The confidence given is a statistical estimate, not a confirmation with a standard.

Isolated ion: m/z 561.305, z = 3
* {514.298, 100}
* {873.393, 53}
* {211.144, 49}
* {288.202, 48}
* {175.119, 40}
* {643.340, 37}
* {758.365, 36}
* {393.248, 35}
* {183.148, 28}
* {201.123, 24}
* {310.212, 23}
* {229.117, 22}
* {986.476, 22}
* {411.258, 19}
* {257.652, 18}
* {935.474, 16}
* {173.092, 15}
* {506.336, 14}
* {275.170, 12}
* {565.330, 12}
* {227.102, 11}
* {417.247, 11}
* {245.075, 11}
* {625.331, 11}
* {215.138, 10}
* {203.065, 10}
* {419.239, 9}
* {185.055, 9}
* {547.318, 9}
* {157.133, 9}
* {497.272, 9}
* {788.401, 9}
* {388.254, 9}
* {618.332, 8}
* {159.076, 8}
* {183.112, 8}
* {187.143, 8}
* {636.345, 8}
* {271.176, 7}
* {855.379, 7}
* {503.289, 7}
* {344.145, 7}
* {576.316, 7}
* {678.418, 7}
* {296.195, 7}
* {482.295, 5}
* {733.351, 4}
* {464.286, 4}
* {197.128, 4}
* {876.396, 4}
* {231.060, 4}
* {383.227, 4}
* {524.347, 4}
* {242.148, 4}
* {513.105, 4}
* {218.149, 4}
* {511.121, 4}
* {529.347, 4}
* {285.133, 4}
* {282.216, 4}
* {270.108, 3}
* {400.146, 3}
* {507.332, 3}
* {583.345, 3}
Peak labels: 175.12 (y1), 288.20 (y2), 417.25 (y3), 514.30 (y4), 257.65 (y4^2), 643.34 (y5), 758.37 (y6), 873.39 (y7), 986.48 (y8), 173.09 (b2), 383.23 (b4), 482.30 (b5), 583.35 (b6), 271.18 (y2-17), 497.27 (y4-17), 625.33 (y5-18), 855.38 (y7-18), 464.29 (b5-18), 565.33 (b6-18), 678.42 (b7-18), 242.15 (a3), 183.11 (int VT-18), 183.15 (int PL-28), 187.14 (int TI-28), 197.13 (int TI-18), 201.12 (int VT), 203.07 (int DD-28), 211.14 (int PL), 215.14 (int TI), 227.10 (int EP), 229.12 (int LD), 231.06 (int DD), 245.08 (int DE), 310.21 (int PLV), 344.15 (int LDD), 411.26 (int PLVT), 524.35 (int PLVTI)
ID: TAPLVTILDDEPEIR
Confidence in the match: confident, 99%
Modifications: none
Molecular formula: C74H124N18O26
Intensity explained: 76%
Bond coverage: 12 of 14
Protein's organism: Ruegeria pomeroyi
Neutral mass: 1680.893 Da
Residues whose order the peaks leave open: T1-A2, P3-L4

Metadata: Organisms in this study: Alteromonas macleodii and Ruegeria pomeroyi DSS-3. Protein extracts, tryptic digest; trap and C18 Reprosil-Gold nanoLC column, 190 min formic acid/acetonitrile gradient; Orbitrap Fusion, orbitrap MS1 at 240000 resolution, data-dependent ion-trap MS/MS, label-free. The sample: strain: DSS-3; material: cells; medium: acetate. The proteins underwent trypsin digestion. Data were collected on Orbitrap Fusion.